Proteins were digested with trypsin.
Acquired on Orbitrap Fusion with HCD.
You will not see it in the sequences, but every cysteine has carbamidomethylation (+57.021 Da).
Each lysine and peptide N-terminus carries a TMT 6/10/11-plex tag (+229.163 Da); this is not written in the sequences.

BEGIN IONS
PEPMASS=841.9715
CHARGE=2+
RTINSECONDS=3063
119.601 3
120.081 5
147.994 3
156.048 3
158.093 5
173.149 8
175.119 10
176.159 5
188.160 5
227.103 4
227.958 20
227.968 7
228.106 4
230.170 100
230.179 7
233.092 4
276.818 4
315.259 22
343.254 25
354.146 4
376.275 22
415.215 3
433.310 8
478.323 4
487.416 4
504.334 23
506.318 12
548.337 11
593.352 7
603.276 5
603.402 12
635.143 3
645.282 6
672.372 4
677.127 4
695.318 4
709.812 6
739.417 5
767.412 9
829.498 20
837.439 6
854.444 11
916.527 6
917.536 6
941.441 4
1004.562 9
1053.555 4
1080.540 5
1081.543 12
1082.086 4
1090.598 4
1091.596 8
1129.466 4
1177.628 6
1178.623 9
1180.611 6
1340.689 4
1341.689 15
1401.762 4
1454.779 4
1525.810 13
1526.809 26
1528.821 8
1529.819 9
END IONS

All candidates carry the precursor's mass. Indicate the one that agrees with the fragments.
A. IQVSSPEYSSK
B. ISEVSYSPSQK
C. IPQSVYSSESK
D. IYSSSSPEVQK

Pick D, IYSSSSPEVQK. Matched b and y ions per candidate: 3 for A, 4 for B, 6 for C and 14 for D.

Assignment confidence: 99%
Fragment matches:
| m/z | ion |
|---|---|
| 230.17 | tag ion |
| 315.26 | a1 |
| 343.25 | b1 |
| 376.28 | y1 |
| 478.32 | a2 |
| 504.33 | y2 |
| 506.32 | b2 |
| 593.35 | b3 |
| 603.40 | y3 |
| 739.42 | a5 |
| 767.41 | b5 |
| 829.50 | y5 |
| 854.44 | b6 |
| 916.53 | y6 |
| 917.54 | y6 13C |
| 1080.54 | b8 |
| 1090.60 | y8 |
| 1177.63 | y9 |
| 1340.69 | y10 |